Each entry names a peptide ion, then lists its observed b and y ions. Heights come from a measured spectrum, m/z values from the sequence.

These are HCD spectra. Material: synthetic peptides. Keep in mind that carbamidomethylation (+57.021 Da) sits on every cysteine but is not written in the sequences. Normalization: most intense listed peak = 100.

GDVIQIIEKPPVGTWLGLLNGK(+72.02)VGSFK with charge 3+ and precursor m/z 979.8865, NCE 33
1) (147.113, 55) = y1
2) (272.124, 90) = b3
3) (294.181, 46) = y2
4) (438.235, 69) = y4
5) (513.267, 39) = b5
6) (537.303, 28) = y5
7) (908.484, 100) = y8
8) (971.543, 97) = y18²⁺
9) (1021.568, 55) = y9
10) (1191.673, 81) = y11

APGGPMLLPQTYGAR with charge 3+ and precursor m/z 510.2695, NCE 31
1) (169.097, 17) = b2
2) (175.119, 100) = y1
3) (226.119, 43) = b3
4) (246.156, 33) = y2
5) (284.148, 18) = y5²⁺
6) (303.178, 14) = y3
7) (396.704, 51) = y7²⁺
8) (466.241, 34) = y4
9) (567.289, 56) = y5
10) (575.308, 4) = y10²⁺
11) (624.317, 56) = b7
12) (652.345, 10) = y12²⁺
13) (695.347, 35) = y6
14) (737.401, 65) = b8
15) (792.400, 50) = y7
16) (962.513, 2) = b10

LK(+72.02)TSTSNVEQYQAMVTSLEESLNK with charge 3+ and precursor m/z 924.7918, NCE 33
1) (147.113, 6) = y1
2) (261.156, 24) = y2
3) (302.171, 6) = b5²⁺
4) (314.207, 44) = b2
5) (374.240, 10) = y3
6) (402.709, 4) = b7²⁺
7) (415.255, 23) = b3
8) (452.243, 20) = b8²⁺
9) (461.272, 36) = y4
10) (502.287, 5) = b4
11) (516.764, 16) = b9²⁺
12) (580.793, 9) = b10²⁺
13) (590.314, 22) = y5
14) (603.335, 5) = b5
15) (661.337, 2) = y12²⁺
16) (662.325, 19) = b11²⁺
17) (690.367, 5) = b6
18) (719.357, 30) = y6
19) (726.354, 3) = b12²⁺
20) (761.873, 28) = b13²⁺
21) (804.410, 30) = b7
22) (832.441, 21) = y7
23) (903.478, 34) = b8
24) (919.473, 47) = y8
25) (1020.521, 100) = y9
26) (1032.521, 15) = b9
27) (1119.589, 57) = y10
28) (1160.579, 23) = b10
29) (1250.630, 55) = y11
30) (1321.667, 49) = y12
31) (1323.643, 35) = b11
32) (1449.725, 17) = y13
33) (1451.701, 6) = b12
34) (1522.738, 3) = b13
35) (1612.789, 10) = y14
36) (1740.847, 3) = y15

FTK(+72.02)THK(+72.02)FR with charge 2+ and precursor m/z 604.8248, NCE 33
1) (175.119, 17) = y1
2) (249.123, 11) = b2
3) (322.187, 23) = y2
4) (330.185, 11) = y4²⁺
5) (380.709, 8) = y5²⁺
6) (449.239, 5) = b3
7) (480.767, 40) = y6²⁺
8) (522.303, 39) = y3
9) (531.291, 61) = y7²⁺
10) (659.362, 77) = y4
11) (687.346, 5) = b5
12) (760.410, 100) = y5
13) (887.462, 7) = b6
14) (960.526, 64) = y6
15) (1034.531, 3) = b7
16) (1061.574, 19) = y7

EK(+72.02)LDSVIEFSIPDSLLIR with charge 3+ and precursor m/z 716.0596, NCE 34
1) (175.119, 13) = y1
2) (288.203, 2) = y2
3) (330.166, 6) = b2
4) (401.287, 3) = y3
5) (407.245, 13) = y7²⁺
6) (429.234, 8) = b7²⁺
7) (443.250, 4) = b3
8) (493.756, 1) = b8²⁺
9) (514.371, 1) = y4
10) (558.277, 3) = b4
11) (601.403, 24) = y5
12) (645.309, 1) = b5
13) (744.377, 19) = b6
14) (813.483, 100) = y7
15) (857.461, 9) = b7
16) (926.567, 6) = y8
17) (986.504, 6) = b8
18) (1013.599, 12) = y9
19) (1160.667, 6) = y10
20) (1289.710, 3) = y11

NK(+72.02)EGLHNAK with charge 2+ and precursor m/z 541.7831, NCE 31
1) (147.113, 30) = y1
2) (218.150, 18) = y2
3) (251.119, 3) = b4²⁺
4) (315.166, 100) = b2
5) (332.193, 26) = y3
6) (376.190, 3) = b6²⁺
7) (384.704, 2) = y7²⁺
8) (433.212, 7) = b7²⁺
9) (444.209, 21) = b3
10) (468.730, 2) = b8²⁺
11) (469.252, 36) = y4
12) (484.762, 23) = y8²⁺
13) (582.336, 6) = y5
14) (614.314, 2) = b5
15) (639.357, 34) = y6
16) (751.373, 17) = b6
17) (768.400, 51) = y7
18) (865.416, 5) = b7
19) (936.453, 3) = b8
20) (968.516, 2) = y8

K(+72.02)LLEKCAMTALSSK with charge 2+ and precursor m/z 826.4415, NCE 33
1) (147.113, 54) = y1
2) (234.145, 53) = y2
3) (314.207, 37) = b2
4) (321.177, 100) = y3
5) (427.292, 10) = b3
6) (434.261, 13) = y4
7) (613.299, 5) = y11²⁺
8) (1225.592, 44) = y11

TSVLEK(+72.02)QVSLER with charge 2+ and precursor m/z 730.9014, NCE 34
1) (175.119, 55) = y1
2) (189.087, 23) = b2
3) (288.155, 28) = b3
4) (304.162, 18) = y2
5) (401.239, 10) = b4
6) (417.246, 12) = y3
7) (466.264, 5) = y7²⁺
8) (504.278, 55) = y4
9) (587.327, 4) = y9²⁺
10) (603.346, 31) = y5
11) (730.398, 17) = b6
12) (731.405, 62) = y6
13) (931.521, 81) = y7
14) (1060.563, 100) = y8
15) (1173.647, 78) = y9
16) (1272.716, 11) = y10

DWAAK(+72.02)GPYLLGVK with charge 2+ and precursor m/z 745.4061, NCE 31
1) (147.113, 38) = y1
2) (302.114, 74) = b2
3) (303.203, 10) = y3
4) (373.151, 100) = b3
5) (416.287, 28) = y4
6) (444.188, 18) = b4
7) (523.816, 15) = y9²⁺
8) (529.371, 10) = y5
9) (559.334, 9) = y10²⁺
10) (594.853, 5) = y11²⁺
11) (644.304, 14) = b5
12) (692.434, 2) = y6
13) (701.325, 2) = b6
14) (789.487, 16) = y7
15) (846.508, 84) = y8
16) (1046.625, 36) = y9
17) (1074.526, 3) = b9
18) (1117.662, 23) = y10
19) (1188.699, 23) = y11

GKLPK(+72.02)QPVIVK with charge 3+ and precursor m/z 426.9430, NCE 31
1) (147.113, 61) = y1
2) (180.136, 1) = y3²⁺
3) (186.124, 38) = b2
4) (246.181, 23) = y2
5) (278.197, 28) = y5²⁺
6) (298.692, 23) = b5²⁺
7) (299.208, 54) = b3
8) (359.265, 29) = y3
9) (362.721, 18) = b6²⁺
10) (396.261, 8) = b4
11) (411.248, 18) = b7²⁺
12) (458.334, 7) = y4
13) (460.782, 1) = b8²⁺
14) (490.811, 14) = y8²⁺
15) (547.353, 2) = y9²⁺
16) (555.386, 100) = y5
17) (566.858, 1) = b10²⁺
18) (596.377, 28) = b5
19) (683.445, 5) = y6
20) (724.435, 8) = b6
21) (883.561, 1) = y7
22) (980.614, 1) = y8
23) (1033.641, 1) = b9

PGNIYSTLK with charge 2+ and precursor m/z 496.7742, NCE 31
1) (147.113, 100) = y1
2) (155.081, 46) = b2
3) (260.197, 13) = y2
4) (269.124, 64) = b3
5) (361.245, 11) = y3
6) (382.208, 14) = b4
7) (448.277, 24) = y4
8) (611.340, 26) = y5
9) (632.304, 10) = b6
10) (724.424, 18) = y6
11) (733.352, 7) = b7
12) (838.467, 18) = y7
13) (895.488, 61) = y8

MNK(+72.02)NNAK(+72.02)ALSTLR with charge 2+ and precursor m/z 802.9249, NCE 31
1) (175.119, 68) = y1
2) (246.091, 26) = b2
3) (288.203, 13) = y2
4) (373.169, 8) = b6²⁺
5) (389.251, 21) = y3
6) (430.764, 3) = y7²⁺
7) (446.207, 84) = b3
8) (466.282, 2) = y8²⁺
9) (473.227, 4) = b7²⁺
10) (476.283, 71) = y4
11) (523.304, 2) = y9²⁺
12) (560.250, 20) = b4
13) (589.367, 63) = y5
14) (608.803, 2) = b10²⁺
15) (660.404, 100) = y6
16) (674.293, 5) = b5
17) (680.383, 14) = y11²⁺
18) (745.330, 20) = b6
19) (860.520, 81) = y7
20) (931.557, 47) = y8
21) (945.446, 13) = b7
22) (1016.483, 6) = b8
23) (1045.600, 58) = y9
24) (1159.643, 62) = y10
25) (1359.759, 13) = y11
26) (1473.802, 4) = y12

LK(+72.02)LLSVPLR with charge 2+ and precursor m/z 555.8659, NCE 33
1) (175.119, 5) = y1
2) (288.203, 1) = y2
3) (314.207, 46) = b2
4) (385.256, 13) = y3
5) (427.292, 16) = b3
6) (484.324, 6) = y4
7) (499.324, 2) = y8²⁺
8) (540.376, 1) = b4
9) (571.356, 32) = y5
10) (627.408, 1) = b5
11) (684.440, 48) = y6
12) (797.524, 100) = y7
13) (997.640, 8) = y8